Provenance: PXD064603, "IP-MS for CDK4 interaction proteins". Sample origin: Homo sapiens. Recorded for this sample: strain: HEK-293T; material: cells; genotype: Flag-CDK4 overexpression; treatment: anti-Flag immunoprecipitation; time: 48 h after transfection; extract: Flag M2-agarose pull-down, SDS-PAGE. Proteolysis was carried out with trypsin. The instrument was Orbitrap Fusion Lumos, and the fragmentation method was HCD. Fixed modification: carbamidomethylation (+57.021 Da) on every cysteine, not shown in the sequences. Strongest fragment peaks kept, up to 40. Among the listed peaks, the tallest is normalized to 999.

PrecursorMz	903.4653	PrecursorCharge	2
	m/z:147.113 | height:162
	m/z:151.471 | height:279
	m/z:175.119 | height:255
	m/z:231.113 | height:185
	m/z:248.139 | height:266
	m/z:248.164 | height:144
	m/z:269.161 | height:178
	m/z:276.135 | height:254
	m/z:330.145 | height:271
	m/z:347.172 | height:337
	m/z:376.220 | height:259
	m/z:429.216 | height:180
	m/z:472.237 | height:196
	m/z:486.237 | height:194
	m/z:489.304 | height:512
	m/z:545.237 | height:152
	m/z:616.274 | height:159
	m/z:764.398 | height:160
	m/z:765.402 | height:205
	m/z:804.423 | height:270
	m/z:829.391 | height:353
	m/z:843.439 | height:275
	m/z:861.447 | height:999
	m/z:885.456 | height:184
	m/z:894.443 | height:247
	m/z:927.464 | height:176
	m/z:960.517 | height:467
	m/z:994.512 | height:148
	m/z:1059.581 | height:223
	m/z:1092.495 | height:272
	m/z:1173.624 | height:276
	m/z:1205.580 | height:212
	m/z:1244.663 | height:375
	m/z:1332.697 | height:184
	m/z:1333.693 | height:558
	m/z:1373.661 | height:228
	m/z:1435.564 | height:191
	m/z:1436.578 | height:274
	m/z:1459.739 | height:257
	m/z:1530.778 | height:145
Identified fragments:
147.113 → y1 +K
248.164 → y2 +T
376.220 → y3 +Q
489.304 → y4 +I
804.423 → y6 +PW[Dioxidation]
861.447 → y7 +G
960.517 → y8 +V
1059.581 → y9 +V
1173.624 → y10 +N
1244.663 → y11 +A
1459.739 → y13 +SQ
1530.778 → y14 +A
276.135 → b2 +QF
347.172 → b3 +A
843.439 → y7-H2O
330.145 → b3-NH3
545.237 → b5-NH3
616.274 → b6-NH3
829.391 → b8-NH3
927.464 → b9-H2O
248.139 → a2
429.216 → int PW[Dioxidation]I
486.237 → int GPW[Dioxidation]I
Best match: QFASQANVVGPW[Dioxidation]IQTK
Match confidence: 0.90
Formula: C81H124N22O25 | Calculated monoisotopic mass: 1804.9108 Da | Precursor mass error: +2.9 ppm | Explained intensity: 63% | Backbone bonds with an ion: 12 of 15 | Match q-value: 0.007 | Source protein: Alpha-actinin-4 (ACTN4, O43707) | Species: Homo sapiens | Observed mass: 1804.916 Da | Order taken from the database: Q1-F2, S4-Q5, P11-W12